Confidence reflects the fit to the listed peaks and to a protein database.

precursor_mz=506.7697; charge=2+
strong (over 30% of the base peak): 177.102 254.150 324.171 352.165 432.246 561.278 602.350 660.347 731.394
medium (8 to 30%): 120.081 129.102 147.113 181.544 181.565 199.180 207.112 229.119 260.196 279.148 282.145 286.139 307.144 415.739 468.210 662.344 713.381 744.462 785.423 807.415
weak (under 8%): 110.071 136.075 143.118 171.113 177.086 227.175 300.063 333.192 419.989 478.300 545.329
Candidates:
1. [Gln->pyro-Glu]-QAVEGLGDLK [0.99]
Molecular formula: C44H73N11O16
Matched intensity: 30%
Bonds covered: 7 of 9
Species: Mus musculus
Neutral mass: 1011.525 Da
Order not shown by the fragments: Q1-A2, G7-D8
Peak annotations: 129.102 y1-H2O, 147.113 y1, 254.150 a3, 260.196 y2, 282.145 b3, 286.139 internal VEG, 415.739 y8++, 432.246 y4, 468.210 b5, 545.329 y5, 602.350 y6, 713.381 y7-H2O, 731.394 y7

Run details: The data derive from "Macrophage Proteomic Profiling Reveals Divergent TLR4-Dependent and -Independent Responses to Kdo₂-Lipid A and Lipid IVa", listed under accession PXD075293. Species: Mus musculus. Sample conditions: strain: immortalized bone-marrow-derived macrophages (iBMDM); material: cells; genotype: wild type; treatment: Pam3CSK4 priming then transfected Kdo2-lipid A (double stimulation); time: 6 h priming then 24 h transfection. Digestion protease: trypsin. Acquisition details: instrument LTQ Orbitrap Elite, fragmentation HCD.